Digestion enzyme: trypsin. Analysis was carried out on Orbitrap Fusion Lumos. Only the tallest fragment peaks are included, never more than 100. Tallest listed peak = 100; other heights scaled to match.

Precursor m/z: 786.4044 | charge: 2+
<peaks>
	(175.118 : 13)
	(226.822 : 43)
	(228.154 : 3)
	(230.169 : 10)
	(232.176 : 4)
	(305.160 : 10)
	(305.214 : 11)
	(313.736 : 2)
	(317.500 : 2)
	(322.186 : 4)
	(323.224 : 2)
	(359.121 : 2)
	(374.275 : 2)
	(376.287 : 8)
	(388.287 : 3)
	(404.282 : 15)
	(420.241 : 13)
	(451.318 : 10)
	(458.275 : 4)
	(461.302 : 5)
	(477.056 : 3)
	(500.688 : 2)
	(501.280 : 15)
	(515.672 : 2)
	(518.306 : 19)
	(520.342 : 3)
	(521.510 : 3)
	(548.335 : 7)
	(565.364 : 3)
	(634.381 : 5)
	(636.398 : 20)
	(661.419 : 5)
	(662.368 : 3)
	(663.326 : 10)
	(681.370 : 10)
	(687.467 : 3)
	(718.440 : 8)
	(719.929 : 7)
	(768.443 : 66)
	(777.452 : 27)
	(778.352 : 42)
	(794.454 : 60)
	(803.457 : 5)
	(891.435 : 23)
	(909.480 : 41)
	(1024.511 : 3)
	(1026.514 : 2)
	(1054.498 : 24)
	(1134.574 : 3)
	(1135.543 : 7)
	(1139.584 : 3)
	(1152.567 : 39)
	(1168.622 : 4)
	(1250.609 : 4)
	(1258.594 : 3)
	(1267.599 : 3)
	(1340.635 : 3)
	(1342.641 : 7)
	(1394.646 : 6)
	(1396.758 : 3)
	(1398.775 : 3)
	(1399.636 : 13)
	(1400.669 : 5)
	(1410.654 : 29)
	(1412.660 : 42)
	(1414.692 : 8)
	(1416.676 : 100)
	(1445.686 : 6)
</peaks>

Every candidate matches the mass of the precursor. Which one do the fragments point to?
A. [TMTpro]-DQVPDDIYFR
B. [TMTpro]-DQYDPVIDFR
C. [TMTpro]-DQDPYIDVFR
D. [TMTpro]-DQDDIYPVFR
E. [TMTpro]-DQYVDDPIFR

D fits best.

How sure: confident, 99%
Explained peaks: 175.118 = y1, 305.160 = y2-NH3, 305.214 = cleaved tag, 322.186 = y2, 359.121 = int(QDD), 420.241 = b1, 501.280 = y4-NH3, 518.306 = y4, 663.326 = b3, 681.370 = y5, 778.352 = b4, 794.454 = y6, 891.435 = b5, 909.480 = y7, 1024.511 = y8, 1054.498 = b6, 1135.543 = y9-NH3, 1152.567 = y9, 1250.609 = b8